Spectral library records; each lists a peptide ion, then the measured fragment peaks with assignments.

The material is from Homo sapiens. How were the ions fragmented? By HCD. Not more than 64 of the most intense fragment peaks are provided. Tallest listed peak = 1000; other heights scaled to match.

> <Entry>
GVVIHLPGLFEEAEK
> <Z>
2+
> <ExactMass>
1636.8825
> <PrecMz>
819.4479
mz;I;assignment
1271.615;39;
1269.653;125;y_11
1158.509;99;
1132.590;211;y_10
1059.439;349;
1019.507;1000;y_9
1001.498;41;y_9-H2O
972.410;59;
922.456;68;y_8
891.412;42;
873.400;116;
857.379;158;
752.348;64;y_6
744.357;79;
710.311;70;
673.318;82;PGLFEE internal
619.394;313;b_6
605.279;53;y_5
595.285;313;
591.399;117;a_6
574.372;42;
544.278;77;PGLFE internal
526.270;37;
520.325;76;
506.310;358;b_5
498.275;34;
479.163;41;
478.314;144;a_5
476.237;73;y_4
461.287;86;IHLP internal
433.157;51;
415.234;38;PGLF internal
407.240;70;
393.227;51;
391.196;40;
369.250;49;b_4
366.080;127;
364.235;103;IHL internal
350.220;92;VIH internal
348.203;61;HLP internal
348.069;184;
347.193;52;y_3
330.111;58;
314.081;178;
268.166;48;LPG internal
258.146;34;y_2-H2O
256.166;275;b_3
251.151;315;IH internal
251.052;71;
234.124;39;
233.042;73;
229.117;37;
223.156;162;IH-CO internal
211.145;96;LP internal
201.124;40;
199.055;51;
185.166;35;
178.135;37;
175.119;61;
157.098;75;b_2
130.086;34;y_1-NH3
129.103;97;a_2
120.081;55;imm(F)
110.072;155;imm(H)
Conf.: 0.99

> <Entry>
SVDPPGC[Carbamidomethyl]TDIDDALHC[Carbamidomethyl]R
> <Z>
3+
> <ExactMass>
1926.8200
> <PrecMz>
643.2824
mz;I;assignment
1165.553;91;
1114.486;68;y_9
1094.513;136;
1034.528;216;
999.467;75;y_8
971.376;102;
944.453;70;
908.446;84;
900.360;110;
886.382;145;y_7
871.928;233;
843.405;68;
813.854;899;y_14++
807.389;169;
792.352;101;
771.356;125;y_6
765.328;614;y_13++
763.873;140;
745.384;127;
716.803;95;y_12++
715.833;106;
681.335;92;
677.327;175;
656.330;154;y_5
637.970;136;
628.240;107;PPGC[Carbamidomethyl]TD internal
622.266;174;
585.291;116;y_4
542.905;693;y_14+++
531.186;74;PGC[Carbamidomethyl]TD internal
510.554;176;
488.281;73;
472.208;274;y_3
470.717;66;
400.200;64;
386.180;101;y_6++
374.183;85;
335.150;121;y_2
328.668;73;y_5++
316.129;68;
302.134;177;b_3
272.172;940;
251.151;224;LH internal
240.135;156;
236.608;127;y_3++
223.156;133;LH-CO internal
216.101;75;
213.087;121;DP internal
201.123;68;
187.108;376;b_2
185.092;328;DP-CO internal
175.119;346;y_1
173.128;82;
170.060;292;
166.053;68;
159.113;1000;a_2
159.092;348;
136.076;297;
132.081;106;
130.065;107;
129.103;248;
120.081;250;
110.072;286;imm(H)
102.055;85;
Conf.: 0.99

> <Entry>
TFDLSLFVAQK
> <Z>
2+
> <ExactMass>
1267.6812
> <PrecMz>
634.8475
mz;I;assignment
1027.531;40;
1020.573;259;y_9
1018.565;21;
928.473;84;
911.922;25;
906.512;57;
905.533;97;
855.379;52;
854.879;40;
792.463;225;y_7
781.401;83;
775.439;49;y_7-NH3
774.449;83;y_7-H2O
755.848;47;
741.423;41;
705.424;58;y_6
670.387;26;
650.367;88;
643.325;23;
641.795;21;
626.806;57;
609.297;48;
592.344;132;y_5
582.803;23;
576.307;50;
566.331;50;
517.313;21;
510.232;37;
509.788;25;
503.286;21;
486.264;23;
473.202;46;
453.246;64;
447.261;21;SLFV internal
445.276;93;y_4
366.176;25;
364.149;333;b_3
348.191;45;SLF internal
346.207;217;y_3
343.162;22;
303.213;96;
275.170;78;y_2
263.103;56;FD internal
258.144;56;y_2-NH3
249.123;163;b_2
244.093;45;
229.119;50;DL internal
227.175;69;
221.128;1000;a_2
201.123;109;LS internal
199.180;84;
177.102;22;
175.119;71;
175.087;25;
169.134;38;
159.091;22;
147.113;97;y_1
136.076;164;
130.086;51;y_1-NH3
129.102;144;y_1-H2O
120.081;294;imm(F)
110.072;163;
104.053;54;
101.071;127;imm(Q)
Conf.: 0.99